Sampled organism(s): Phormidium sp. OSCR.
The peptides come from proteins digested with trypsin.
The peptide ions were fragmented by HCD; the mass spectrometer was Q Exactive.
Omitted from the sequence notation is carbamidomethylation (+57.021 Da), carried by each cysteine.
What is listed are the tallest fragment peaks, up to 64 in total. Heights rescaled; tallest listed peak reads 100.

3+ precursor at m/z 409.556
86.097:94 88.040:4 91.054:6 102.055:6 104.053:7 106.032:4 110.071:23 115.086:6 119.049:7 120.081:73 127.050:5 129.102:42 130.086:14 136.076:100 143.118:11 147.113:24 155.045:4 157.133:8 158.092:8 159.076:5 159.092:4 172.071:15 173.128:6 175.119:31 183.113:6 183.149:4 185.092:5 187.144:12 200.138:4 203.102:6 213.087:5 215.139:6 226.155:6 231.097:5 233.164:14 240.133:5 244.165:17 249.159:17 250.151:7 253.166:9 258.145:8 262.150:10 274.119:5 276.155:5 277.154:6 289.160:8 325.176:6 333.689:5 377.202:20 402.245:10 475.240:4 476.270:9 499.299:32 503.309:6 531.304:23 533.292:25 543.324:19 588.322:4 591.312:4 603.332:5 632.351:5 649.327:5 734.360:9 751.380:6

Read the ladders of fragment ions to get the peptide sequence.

Since the precursor at m/z 409.556 has charge 3+, its neutral mass is 1225.646 Da.

y series, read from the C-terminus, starting from water plus a proton (19.018):
y1 147.113: +128.095 = K
y2 276.155: +129.042 = E
y3 377.202: +101.047 = T
y4 476.270: +99.068 = V
y5 533.292: +57.022 = G
Spacing between the final y ion and MH+: 693.36 = residues not identified by this step

Beginning at a proton (1.007), read the b ions from the N-terminus:
b 531.304: +530.297 = residues not identified by this step
b 751.380: +220.076 = a gap (could be G + Y, in either order)

From b 531.304, y 533.292 and the neutral mass: 163.06 = Y

Together the steps give [530.297]YGVTEK, with each open stretch written as its mass.

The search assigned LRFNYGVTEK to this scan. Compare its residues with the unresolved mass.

The gap of 530.297 is LRFN, calculated 530.297.
The whole peptide comes to 1225.646 Da, against 1225.646 measured.

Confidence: 99%
Explained peaks:
imm. L/I: 86.097
imm. E: 102.055
imm. F: 120.081
y1-18: 129.102
y1-17: 130.086
imm. Y: 136.076
y1: 147.113
int TE-28: 203.102
int TE-18: 213.087
int TE: 231.097
b2-17: 253.166
y2-18: 258.145
y2: 276.155
y3: 377.202
y4: 476.270
a4: 503.309
b4: 531.304
y5: 533.292
b6-17: 734.360
b6: 751.380